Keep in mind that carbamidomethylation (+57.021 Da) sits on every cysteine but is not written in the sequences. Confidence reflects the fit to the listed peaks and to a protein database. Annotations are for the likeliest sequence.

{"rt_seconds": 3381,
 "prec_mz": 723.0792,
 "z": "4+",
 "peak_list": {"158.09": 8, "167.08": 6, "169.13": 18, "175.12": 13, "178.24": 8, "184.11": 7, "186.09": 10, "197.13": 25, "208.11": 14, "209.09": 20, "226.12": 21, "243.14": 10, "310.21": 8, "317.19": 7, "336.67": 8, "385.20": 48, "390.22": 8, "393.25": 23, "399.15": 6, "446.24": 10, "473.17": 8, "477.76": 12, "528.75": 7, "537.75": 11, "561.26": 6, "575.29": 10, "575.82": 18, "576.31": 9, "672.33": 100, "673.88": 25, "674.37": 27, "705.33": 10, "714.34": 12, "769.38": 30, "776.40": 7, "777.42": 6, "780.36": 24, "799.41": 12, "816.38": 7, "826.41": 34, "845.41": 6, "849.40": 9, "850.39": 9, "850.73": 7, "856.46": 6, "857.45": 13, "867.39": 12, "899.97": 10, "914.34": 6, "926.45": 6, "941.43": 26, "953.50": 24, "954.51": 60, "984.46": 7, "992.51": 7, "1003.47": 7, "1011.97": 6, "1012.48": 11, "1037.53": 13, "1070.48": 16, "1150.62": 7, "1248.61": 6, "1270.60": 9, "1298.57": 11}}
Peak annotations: y1 +R at 175.12; y3 +AA at 317.19; y4 +E at 446.24; y6 +PE at 672.33; y6 2+ at 336.67; y7 +P at 769.38; y7 2+ at 385.20; y8 +G at 826.41; y9 +D at 941.43; y10 +E at 1070.48; y12 +PM at 1298.57; b2 +NK at 243.14; b3 +F at 390.22; b8 at 914.34; y1-NH3 at 158.09; b2-NH3 at 226.12; b19-H3PO4 2+ at 1011.97; int. EDGP at 399.15; int. DPME at 473.17
Likeliest peptide: NKFGS[Phospho]ADNIAHLKDPMEDGPPEEAAR 99%
PTMs: phosphorylation on S5
Monoisotopic mass: 2888.2800 Da
Intensity explained: 40%
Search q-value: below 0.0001
Protein match: Transmembrane and coiled-coil domains protein 2 (Tmcc2, Q80W04)
Residues: 431-456
Order not shown by the fragments: N1-K2, G4-N8, I9-D14, P15-M16, P21-E22

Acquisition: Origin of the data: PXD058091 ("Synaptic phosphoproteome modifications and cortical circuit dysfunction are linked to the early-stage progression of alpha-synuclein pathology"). organism=Mus musculus. The sample: strain: C57; material: sensorimotor cortex homogenate; treatment: alpha-synuclein preformed fibrils; time: 3 months post-injection; extract: phosphopeptide enrichment (PolyMAC). Proteins were cut into peptides with trypsin. Data were collected with HCD fragmentation on Orbitrap Fusion Lumos.